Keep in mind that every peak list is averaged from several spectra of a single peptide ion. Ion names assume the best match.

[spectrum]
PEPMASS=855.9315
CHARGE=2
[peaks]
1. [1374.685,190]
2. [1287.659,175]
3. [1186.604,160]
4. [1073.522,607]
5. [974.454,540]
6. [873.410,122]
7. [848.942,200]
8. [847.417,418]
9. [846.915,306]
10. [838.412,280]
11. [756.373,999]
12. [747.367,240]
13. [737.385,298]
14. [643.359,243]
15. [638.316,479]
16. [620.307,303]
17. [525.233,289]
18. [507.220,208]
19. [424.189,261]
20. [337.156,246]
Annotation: 643.359 is y5, 873.410 is y7 +DD, 974.454 is y8 +T, 1073.522 is y9 +V, 1186.604 is y10 +I, 1287.659 is y11 +T, 1374.685 is y12 +S, 756.373 is y13^2 +H, 337.156 is b3 +AQH, 424.189 is b4 +S, 525.233 is b5 +T, 638.316 is b6 +I, 737.385 is b7 +V, 747.367 is y13-H2O^2, 507.220 is b5-H2O, 620.307 is b6-H2O, 846.915 is p-H2O^2, 847.417 is p-H2O^2 isotope
First choice: AQHSTIVTDDFALHR
Assignment confidence: 99%
Alternatives: none found
Mods: none
Chemical formula: C74H115N23O24
Calculated mass: 1709.8485 Da
Residues the ladder does not order: A1-Q2, F11-R15

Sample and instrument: The sample is from Zea mays. Fragmentation mode: CID.